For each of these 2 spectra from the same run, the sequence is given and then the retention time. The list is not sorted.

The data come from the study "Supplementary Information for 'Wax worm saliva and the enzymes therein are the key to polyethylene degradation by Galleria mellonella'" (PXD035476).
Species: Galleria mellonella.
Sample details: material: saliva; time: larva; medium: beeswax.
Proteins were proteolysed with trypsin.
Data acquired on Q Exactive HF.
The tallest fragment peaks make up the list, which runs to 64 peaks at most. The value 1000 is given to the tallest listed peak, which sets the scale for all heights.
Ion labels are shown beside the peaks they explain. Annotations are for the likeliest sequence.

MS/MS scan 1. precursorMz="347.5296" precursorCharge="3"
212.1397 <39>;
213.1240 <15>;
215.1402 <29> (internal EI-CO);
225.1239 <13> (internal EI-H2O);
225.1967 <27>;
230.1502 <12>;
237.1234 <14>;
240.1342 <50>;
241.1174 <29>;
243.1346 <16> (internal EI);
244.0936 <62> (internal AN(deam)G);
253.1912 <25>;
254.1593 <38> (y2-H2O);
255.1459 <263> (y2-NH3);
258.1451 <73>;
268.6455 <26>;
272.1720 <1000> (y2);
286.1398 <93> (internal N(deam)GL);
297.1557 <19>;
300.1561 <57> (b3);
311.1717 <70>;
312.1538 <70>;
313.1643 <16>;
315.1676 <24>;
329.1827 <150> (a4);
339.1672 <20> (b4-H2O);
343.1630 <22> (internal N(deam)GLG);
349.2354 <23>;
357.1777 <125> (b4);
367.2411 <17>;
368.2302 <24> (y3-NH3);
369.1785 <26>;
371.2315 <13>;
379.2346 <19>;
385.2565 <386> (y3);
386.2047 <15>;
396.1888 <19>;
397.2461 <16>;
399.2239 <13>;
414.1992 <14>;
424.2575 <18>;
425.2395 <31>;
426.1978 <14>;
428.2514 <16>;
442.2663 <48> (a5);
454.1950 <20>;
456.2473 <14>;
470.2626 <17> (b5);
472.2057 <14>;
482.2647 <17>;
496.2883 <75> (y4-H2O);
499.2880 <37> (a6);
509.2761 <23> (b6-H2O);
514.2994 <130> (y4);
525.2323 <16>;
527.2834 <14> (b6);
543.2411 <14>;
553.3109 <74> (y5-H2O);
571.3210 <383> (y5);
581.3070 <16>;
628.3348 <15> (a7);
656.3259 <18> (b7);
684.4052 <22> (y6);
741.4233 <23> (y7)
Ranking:
* LAN(deam)GLGEIPR, 0.95
Retention time: 28.8 min

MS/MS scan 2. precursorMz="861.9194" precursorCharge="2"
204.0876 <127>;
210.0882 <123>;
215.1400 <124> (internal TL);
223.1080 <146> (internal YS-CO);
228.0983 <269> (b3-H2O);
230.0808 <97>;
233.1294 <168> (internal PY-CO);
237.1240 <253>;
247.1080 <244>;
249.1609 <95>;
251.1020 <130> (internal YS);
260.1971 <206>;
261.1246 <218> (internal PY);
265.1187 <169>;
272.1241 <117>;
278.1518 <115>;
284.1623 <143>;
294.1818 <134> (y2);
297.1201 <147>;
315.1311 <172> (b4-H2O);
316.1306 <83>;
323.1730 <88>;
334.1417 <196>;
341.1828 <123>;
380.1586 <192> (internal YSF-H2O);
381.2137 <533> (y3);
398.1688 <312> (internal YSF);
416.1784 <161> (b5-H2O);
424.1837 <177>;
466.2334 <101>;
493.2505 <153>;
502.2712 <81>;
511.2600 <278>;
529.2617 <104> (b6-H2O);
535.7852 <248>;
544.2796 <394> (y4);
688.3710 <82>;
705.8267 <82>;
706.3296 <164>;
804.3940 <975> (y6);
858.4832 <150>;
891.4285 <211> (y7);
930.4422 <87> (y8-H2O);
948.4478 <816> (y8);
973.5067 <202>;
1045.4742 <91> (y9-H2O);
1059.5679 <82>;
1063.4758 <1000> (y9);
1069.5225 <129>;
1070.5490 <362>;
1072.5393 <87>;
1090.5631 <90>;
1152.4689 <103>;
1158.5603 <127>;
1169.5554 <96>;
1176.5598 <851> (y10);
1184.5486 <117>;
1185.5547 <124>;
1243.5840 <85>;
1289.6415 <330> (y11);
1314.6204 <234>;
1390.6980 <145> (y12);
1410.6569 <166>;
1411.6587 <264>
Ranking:
* GSTSTLLN(deam)GSPYYSFK, 0.99
Retention time: 47.7 min